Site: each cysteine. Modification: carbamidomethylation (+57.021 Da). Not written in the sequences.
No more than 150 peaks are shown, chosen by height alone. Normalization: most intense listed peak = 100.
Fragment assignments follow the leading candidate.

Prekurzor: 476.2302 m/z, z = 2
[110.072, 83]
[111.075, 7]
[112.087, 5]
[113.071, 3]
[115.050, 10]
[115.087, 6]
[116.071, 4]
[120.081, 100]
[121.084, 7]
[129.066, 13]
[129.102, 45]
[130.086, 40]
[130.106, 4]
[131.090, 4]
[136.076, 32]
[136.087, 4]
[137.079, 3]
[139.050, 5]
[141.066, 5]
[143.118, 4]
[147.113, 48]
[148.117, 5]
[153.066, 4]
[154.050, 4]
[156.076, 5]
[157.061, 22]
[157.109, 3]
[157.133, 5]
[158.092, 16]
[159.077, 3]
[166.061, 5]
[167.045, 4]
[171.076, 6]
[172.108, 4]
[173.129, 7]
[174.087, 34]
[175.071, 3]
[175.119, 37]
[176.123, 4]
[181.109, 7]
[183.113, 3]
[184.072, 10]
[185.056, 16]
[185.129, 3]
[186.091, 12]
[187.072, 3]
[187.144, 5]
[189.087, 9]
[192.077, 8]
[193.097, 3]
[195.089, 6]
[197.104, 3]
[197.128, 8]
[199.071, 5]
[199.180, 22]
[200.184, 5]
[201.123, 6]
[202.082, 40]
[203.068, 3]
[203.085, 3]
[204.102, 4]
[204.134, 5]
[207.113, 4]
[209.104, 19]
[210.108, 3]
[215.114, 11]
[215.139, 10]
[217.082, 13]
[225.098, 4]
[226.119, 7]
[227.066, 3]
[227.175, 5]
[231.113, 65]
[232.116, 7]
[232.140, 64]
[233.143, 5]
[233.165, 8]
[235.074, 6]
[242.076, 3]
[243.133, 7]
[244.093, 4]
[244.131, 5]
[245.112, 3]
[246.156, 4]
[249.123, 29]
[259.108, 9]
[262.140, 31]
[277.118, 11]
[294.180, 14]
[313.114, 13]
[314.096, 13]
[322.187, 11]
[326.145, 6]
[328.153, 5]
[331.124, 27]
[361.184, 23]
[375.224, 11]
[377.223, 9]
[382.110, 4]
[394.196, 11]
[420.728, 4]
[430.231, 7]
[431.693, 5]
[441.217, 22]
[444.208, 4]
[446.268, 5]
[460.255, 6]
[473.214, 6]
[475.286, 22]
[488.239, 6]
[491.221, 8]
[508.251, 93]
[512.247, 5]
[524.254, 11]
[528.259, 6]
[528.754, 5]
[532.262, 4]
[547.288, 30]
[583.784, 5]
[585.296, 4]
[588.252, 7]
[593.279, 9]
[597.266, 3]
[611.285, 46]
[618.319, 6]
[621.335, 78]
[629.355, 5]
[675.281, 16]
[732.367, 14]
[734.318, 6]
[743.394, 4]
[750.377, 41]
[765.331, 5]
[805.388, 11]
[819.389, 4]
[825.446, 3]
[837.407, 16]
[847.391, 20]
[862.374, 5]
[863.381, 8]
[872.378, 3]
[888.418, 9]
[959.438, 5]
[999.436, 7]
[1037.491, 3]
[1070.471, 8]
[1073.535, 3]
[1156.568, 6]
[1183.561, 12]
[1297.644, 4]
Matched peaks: y1 +R (175.119); y2 +G (232.140); y3 +E (361.184); y4 +F (508.251); y5 +I (621.335); y6 +E (750.377); y7 +S (837.407); b2 +NS (202.082); b3 +E (331.124); b4 +I (444.208); y1-H2O (157.109); y1-NH3 (158.092); y2-NH3 (215.114); y4-NH3 (491.221); y6-H2O (732.367); b2-H2O (184.072); b2-NH3 (185.056); b3-H2O (313.114); b3-NH3 (314.096); a2 (174.087); R-NH3 immonium (112.087); F immonium (120.081); F immonium iso1 (121.084); y1 iso1 (176.123); b2 iso1 (203.085); y2 iso1 (233.143)
Leading candidate: NSEIFEGR (confident)
Modifications: none
Molecular formula: C40H62N12O15
Theoretical neutral mass: 950.4458 Da
Mass error: +0.1 ppm
Share of listed intensity explained: 36%
Observed mass: 950.446 Da

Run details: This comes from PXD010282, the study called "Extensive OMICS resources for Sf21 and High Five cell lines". The study's record names Spodoptera frugiperda and Trichoplusia ni. Sample conditions: strain: Sf21; material: cells; extract: tryptic peptides, high pH reversed-phase prefractionated; method: MaxQuant Andromeda peak list, HCD FTMS. enzyme=trypsin. Fragment m/z values are singly charged equivalents where a charge could be assigned, and as recorded otherwise.